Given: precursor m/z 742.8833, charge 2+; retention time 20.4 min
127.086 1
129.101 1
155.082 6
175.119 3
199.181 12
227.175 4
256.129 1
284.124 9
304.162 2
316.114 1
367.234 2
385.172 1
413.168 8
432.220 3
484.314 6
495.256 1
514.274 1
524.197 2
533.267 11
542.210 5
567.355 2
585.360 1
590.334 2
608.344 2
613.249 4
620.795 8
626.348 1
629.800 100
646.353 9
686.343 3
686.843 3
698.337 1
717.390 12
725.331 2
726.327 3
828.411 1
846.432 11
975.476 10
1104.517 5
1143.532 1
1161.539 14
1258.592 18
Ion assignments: y1 +R (175.119); y2 +E (304.162); y3 +Q (432.220); y4 +T (533.267); y5 +L (646.353); y6 +A (717.390); y7 +E (846.432); y8 +E (975.476); y9 +E (1104.517); y10 +G (1161.539); y11 +P (1258.592); y11^2 (629.800); y12^2 +L (686.343); b2 +LL (227.175); y10-H2O (1143.532); y11-H2O^2 (620.795); a2 (199.181); int PG-CO (127.086); int PG (155.082); int PGE (284.124); int GEE (316.114); int PGEE (413.168); int PGEEE (542.210); int PGEEEA (613.249); y12^2 M+1 (686.843)
Hits:
1. LLPGEEEALTQER	0.99
Modified residues: none | Monoisotopic mass: 1483.7518 Da | Bond coverage: 12 of 12 | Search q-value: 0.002 | Protein match: DNA repair protein RecN (SAMN02745219_02221, A0A1M6I6M8) | Measured neutral mass: 1483.752 Da | Order not fixed by the main ion series: none

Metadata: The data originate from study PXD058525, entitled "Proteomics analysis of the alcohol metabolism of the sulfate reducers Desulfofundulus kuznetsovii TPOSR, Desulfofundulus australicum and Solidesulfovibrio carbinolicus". The sample: organism: Desulfofundulus kuznetsovii; strain: TPOSR; material: cells; genotype: wild type; treatment: electron donor: lactate (control); dose: 20 mM; time: mid-exponential phase; setting: 55 °C. Digestion enzyme: trypsin. The mass spectrometer used was Orbitrap Exploris 480, with HCD as the fragmentation method.